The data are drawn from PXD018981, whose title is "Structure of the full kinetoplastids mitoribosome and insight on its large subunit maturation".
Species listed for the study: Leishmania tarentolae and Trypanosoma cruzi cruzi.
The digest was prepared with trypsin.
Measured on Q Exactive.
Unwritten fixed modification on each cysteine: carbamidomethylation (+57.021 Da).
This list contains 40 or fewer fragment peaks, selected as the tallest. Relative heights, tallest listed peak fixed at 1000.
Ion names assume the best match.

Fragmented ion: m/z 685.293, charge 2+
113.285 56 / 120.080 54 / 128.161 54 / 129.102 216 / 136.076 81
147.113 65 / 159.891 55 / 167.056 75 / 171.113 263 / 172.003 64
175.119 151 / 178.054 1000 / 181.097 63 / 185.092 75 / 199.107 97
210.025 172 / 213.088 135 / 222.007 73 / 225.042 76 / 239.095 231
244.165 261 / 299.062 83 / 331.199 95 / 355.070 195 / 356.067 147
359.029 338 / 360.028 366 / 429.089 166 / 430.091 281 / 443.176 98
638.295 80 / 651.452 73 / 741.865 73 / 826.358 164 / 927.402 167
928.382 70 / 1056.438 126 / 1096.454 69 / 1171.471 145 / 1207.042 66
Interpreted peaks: 171.113 a2 | 244.165 y2 | 129.102 y1-H2O | 927.402 y8 | 826.358 y7 | 1171.471 y10 | 1056.438 y9 | 443.176 b4 | 199.107 b2 | 331.199 y3 | 638.295 y5 | 147.113 y1 | 181.097 b2-H2O | 120.080 imm. F
Candidates, best first:
- TPDETGMCFSPK (confident)
Modified residues: only the fixed ones
Elemental formula: C57H88N14O21S2
Theoretical neutral mass: 1368.5690 Da
Backbone bonds with an ion: 8 of 11
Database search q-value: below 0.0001
Source protein: Enoyl reductase (ER) domain-containing protein (LtaPh_2912000, A0A640KKY4)
Protein positions: 195-206
Residues whose order the peaks leave open: T1-P2, G6-M7, C8-F9